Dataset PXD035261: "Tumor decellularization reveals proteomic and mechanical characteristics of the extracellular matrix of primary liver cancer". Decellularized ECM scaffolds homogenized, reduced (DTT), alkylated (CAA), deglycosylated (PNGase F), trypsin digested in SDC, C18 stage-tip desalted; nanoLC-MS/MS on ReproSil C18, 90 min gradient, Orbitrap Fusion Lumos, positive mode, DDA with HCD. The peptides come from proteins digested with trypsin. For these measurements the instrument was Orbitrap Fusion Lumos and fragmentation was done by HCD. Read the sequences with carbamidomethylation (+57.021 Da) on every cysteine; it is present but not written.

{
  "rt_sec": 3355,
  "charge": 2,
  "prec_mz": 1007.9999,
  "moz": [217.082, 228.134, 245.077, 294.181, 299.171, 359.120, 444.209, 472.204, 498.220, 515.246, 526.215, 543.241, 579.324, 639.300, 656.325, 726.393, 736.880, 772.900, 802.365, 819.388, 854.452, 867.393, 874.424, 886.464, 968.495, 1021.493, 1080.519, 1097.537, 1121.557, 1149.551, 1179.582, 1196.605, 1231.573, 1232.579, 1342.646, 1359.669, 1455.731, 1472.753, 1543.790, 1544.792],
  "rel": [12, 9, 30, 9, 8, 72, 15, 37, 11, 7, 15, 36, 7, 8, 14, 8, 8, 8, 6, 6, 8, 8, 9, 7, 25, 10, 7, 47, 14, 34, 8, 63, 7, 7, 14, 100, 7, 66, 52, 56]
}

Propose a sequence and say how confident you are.
DENLALYVENQFREFK (confidence 99%)

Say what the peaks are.
a2 217.082, int. NL 228.134, b2 245.077, y2 294.181, int. NLA 299.171, b3 359.120, a4 444.209, b4 472.204, a5 515.246, b5-17 526.215, b5 543.241, y4 579.324, b6-17 639.300, b6 656.325, y5 726.393, y11(2+) 736.880, b7-17 802.365, b7 819.388, y6 854.452, y7 968.495, y8-17 1080.519, y8 1097.537, y9-17 1179.582, y9 1196.605, y10-17 1342.646, y10 1359.669, y11-17 1455.731, y11 1472.753, y12 1543.790, y12 iso1 1544.792

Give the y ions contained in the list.
y2, y4, y5, y6, y7, y8, y9, y10, y11 and y12.

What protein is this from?
Transferrin receptor protein 1 (TFRC, P02786), residues 162 to 177.

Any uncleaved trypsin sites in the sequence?
1, after R13.

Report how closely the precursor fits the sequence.
Since the calculated m/z is 1007.9971, the error works out to +2.8 ppm.